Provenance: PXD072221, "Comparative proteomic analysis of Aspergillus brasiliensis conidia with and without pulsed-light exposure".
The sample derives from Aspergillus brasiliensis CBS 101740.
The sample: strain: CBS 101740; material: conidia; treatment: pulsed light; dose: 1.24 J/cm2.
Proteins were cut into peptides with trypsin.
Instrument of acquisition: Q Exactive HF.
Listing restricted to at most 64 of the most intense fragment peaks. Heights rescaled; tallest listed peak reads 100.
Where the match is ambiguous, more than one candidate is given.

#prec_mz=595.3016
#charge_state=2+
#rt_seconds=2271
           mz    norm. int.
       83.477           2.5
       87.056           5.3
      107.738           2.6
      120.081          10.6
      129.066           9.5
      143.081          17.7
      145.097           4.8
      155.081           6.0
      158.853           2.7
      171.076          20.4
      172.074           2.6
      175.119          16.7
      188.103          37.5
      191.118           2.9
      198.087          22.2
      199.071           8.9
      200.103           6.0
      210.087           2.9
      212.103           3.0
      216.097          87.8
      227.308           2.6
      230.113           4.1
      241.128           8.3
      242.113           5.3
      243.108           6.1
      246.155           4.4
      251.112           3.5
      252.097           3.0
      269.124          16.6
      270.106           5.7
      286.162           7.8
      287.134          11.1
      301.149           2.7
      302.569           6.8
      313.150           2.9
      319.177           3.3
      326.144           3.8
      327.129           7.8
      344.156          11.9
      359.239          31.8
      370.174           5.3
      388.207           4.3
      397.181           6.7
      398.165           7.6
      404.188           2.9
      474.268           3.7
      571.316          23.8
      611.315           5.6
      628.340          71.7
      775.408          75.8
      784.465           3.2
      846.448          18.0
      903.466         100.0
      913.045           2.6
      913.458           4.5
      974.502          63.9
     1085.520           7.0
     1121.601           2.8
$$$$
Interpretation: NTAGAFGPDLAR
How sure: 99%
Other candidates: none
Chemical formula: C51H80N16O17 | Theoretical neutral mass: 1188.5887 Da | Intensity explained: 84% | Cleavages seen: 10 of 11 | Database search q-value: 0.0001 | Taxon: Aspergillus brasiliensis
Fragment annotation:
903.466  y9+
216.097  b2+
775.408  y7+
628.340  y6+
974.502  y10+
188.103  a2+
359.239  y3+
571.316  y5+
198.087  b2-H2O+
846.448  y8+
175.119  y1+
269.124  b3-H2O+
344.156  b4+
287.134  b3+
120.081  imm(F)
129.066  AG internal
199.071  b2-NH3+
327.129  b4-NH3+
398.165  b5-NH3+
397.181  b5-H2O+
155.081  GP internal
200.103  AGA internal
270.106  b3-NH3+
611.315  y6-NH3+
87.056  a1+
246.155  y2+
388.207  y7++
230.113  TAG internal
326.144  b4-H2O+
474.268  y4+
212.103  TAG-H2O internal
301.149  TAGA internal